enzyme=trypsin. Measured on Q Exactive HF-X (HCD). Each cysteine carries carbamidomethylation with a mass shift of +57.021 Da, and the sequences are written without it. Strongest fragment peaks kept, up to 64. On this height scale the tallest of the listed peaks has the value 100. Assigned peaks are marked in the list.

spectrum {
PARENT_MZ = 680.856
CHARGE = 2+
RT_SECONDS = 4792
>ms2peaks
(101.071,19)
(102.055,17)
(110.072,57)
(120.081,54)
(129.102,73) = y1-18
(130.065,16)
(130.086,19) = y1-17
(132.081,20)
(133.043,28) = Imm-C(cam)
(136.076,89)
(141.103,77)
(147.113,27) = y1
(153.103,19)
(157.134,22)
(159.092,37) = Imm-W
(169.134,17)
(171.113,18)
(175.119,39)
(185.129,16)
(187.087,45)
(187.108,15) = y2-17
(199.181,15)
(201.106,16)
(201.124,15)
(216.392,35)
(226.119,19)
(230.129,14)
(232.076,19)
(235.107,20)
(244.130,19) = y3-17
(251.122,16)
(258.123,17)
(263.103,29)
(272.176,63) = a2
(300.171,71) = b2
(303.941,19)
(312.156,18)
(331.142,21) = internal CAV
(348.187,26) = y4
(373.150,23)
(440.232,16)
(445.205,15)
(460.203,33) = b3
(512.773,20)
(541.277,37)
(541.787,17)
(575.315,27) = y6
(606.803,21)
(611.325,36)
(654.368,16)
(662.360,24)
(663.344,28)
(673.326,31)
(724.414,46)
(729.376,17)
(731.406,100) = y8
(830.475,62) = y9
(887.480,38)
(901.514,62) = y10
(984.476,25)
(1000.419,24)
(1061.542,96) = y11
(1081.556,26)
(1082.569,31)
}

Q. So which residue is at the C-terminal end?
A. Lysine (K)

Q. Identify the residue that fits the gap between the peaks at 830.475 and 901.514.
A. They sit 71.039 apart, and that matches alanine (A) (residue mass 71.037).

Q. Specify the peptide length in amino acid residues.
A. A total of 13 residues.

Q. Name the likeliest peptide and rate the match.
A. LWCAVGVNLSGGK
Assignment confidence: very strong
Other possibilities: none in contention

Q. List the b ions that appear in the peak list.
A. b2 and b3.

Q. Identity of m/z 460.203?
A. It is b3 at m/z 460.203: the first 3 residues (LWC), charge 1+.

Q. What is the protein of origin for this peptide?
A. C-Jun-amino-terminal kinase-interacting protein 4 (Spag9, Q58A65), residues 687 to 699.